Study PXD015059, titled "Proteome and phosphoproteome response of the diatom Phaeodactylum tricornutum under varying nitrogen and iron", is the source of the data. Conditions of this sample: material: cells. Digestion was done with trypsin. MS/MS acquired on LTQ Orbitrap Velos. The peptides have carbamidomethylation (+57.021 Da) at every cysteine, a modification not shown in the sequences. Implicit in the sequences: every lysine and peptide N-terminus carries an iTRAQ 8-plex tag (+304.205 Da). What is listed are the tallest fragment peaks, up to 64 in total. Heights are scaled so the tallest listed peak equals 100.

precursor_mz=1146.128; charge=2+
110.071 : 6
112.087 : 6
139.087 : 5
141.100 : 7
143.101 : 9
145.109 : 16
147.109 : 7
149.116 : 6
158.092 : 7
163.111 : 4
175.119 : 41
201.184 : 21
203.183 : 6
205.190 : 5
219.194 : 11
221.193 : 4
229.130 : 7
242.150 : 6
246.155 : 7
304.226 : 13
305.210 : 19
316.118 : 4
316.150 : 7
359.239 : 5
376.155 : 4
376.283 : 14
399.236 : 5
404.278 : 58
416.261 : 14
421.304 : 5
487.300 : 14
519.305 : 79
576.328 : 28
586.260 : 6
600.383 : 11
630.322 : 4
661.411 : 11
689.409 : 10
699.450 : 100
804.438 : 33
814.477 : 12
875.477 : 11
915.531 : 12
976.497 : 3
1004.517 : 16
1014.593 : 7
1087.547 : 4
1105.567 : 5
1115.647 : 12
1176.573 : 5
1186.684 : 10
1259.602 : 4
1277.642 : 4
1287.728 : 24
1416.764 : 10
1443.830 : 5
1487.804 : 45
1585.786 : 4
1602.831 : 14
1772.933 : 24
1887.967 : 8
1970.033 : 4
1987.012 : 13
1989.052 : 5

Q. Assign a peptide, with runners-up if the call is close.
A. VDGLDAETATVTDVLAGIAR
Probability correct: 99%

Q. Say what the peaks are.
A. immonium R-NH3 = 112.087, y1-NH3 = 158.092, y1 = 175.119, y2-NH3 = 229.130, int. LAG = 242.150, y2 = 246.155, cleaved tag = 305.210, int. VTD = 316.150, y3 = 359.239, a1 = 376.283, y4-NH3 = 399.236, b1 = 404.278, y4 = 416.261, y5 = 487.300, b2 = 519.305, b3 = 576.328, y6 = 600.383, b4 = 689.409, y7 = 699.450, b5 = 804.438, y8 = 814.477, b6 = 875.477, y9 = 915.531, b7 = 1004.517, y10 = 1014.593, b8-H2O = 1087.547, b8 = 1105.567, y11 = 1115.647, y12 = 1186.684, b10 = 1277.642, y13 = 1287.728, y14 = 1416.764, y15 = 1487.804, y16-NH3 = 1585.786, y16 = 1602.831, y18 = 1772.933, y19 = 1887.967